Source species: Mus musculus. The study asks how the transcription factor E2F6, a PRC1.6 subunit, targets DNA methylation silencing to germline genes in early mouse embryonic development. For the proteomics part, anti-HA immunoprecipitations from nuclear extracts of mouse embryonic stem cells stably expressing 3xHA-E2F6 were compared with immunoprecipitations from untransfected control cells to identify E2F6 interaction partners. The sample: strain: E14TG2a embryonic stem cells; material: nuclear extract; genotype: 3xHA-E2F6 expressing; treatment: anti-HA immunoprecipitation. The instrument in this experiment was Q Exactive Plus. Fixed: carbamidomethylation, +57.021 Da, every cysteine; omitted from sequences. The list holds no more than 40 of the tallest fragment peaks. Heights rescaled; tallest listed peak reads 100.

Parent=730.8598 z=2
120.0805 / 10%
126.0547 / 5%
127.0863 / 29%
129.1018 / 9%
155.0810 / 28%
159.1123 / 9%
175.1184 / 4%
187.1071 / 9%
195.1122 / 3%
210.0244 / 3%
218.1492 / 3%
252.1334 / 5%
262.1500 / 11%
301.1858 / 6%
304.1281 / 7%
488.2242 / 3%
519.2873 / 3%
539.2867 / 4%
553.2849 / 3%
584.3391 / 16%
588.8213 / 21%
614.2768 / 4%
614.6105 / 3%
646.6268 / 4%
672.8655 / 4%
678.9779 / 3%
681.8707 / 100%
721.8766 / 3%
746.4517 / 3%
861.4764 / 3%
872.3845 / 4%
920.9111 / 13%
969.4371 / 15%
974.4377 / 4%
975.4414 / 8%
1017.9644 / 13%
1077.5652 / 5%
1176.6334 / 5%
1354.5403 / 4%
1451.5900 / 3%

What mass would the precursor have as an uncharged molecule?
That works out to 1459.705 Da: (m/z − 1.00728) × 2.

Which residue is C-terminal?
Arginine, symbol R.

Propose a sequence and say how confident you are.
{"SVVS[+79.9663]FDKVKESR": 0.99}

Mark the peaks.
| m/z | ion |
|---|---|
| 175.1184 | y1 |
| 262.1500 | y2 |
| 519.2873 | y4 |
| 746.4517 | y6 |
| 861.4764 | y7 |
| 187.1071 | b2 |
| 1077.5652 | y9-98 |
| 539.2867 | y9-98^2 |
| 1176.6334 | y10-98 |
| 588.8213 | y10-98^2 |
| 159.1123 | a2 |
| 681.8707 | parent-98^2 |
| 120.0805 | F immonium |